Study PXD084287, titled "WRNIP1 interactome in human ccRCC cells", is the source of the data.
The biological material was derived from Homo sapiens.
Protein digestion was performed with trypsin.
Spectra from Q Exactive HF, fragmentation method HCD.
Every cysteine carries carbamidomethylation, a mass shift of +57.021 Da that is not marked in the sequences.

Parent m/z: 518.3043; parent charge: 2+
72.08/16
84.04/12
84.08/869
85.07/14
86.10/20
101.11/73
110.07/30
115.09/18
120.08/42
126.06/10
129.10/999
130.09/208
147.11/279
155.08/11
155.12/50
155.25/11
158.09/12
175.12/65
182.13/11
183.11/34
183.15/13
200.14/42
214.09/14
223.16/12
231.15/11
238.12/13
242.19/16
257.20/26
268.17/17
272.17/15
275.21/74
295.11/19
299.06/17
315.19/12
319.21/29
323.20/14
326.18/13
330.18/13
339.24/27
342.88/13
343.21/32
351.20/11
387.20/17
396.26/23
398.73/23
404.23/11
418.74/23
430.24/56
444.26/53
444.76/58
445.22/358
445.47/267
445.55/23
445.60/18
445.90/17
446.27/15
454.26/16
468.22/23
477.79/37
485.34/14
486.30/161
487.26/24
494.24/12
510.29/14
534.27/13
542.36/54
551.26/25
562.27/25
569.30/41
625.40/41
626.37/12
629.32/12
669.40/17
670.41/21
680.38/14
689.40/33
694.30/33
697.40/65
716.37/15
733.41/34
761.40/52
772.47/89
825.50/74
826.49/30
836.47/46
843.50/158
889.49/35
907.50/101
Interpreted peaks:
  147.11 y1
  275.21 y2
  485.34 y4
  542.36 y5
  689.40 y6
  836.47 y7
  418.74 y7++
  907.50 y8
  454.26 y8++
  200.14 b2
  494.24 b4
  551.26 b5
  761.40 b7
  889.49 b8
  129.10 y1-H2O
  130.09 y1-NH3
  257.20 y2-H2O
  625.40 y6-CH4SO
  772.47 y7-CH4SO
  843.50 y8-CH4SO
  182.13 b2-H2O
  183.11 b2-NH3
  330.18 b3-NH3
  430.24 b4-CH4SO
  487.26 b5-CH4SO
  697.40 b7-CH4SO
  825.50 b8-CH4SO
  101.11 a1
  319.21 a3
  733.41 a7
  486.30 prec-CH4SO++
  268.17 int GPL
  339.24 int PLK
  396.26 int GPLK
  84.08 imm(K-NH3)
  86.10 imm(L/I)
  120.08 imm(F)
Likeliest peptide: KAFM[Oxidation]GPLKK (almost certain)
Monoisotopic mass: 1034.5947 Da | Mass error: -0.6 ppm | Matched intensity: 70% | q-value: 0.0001 | From protein: Large ribosomal subunit protein uL3 (RPL3, P39023)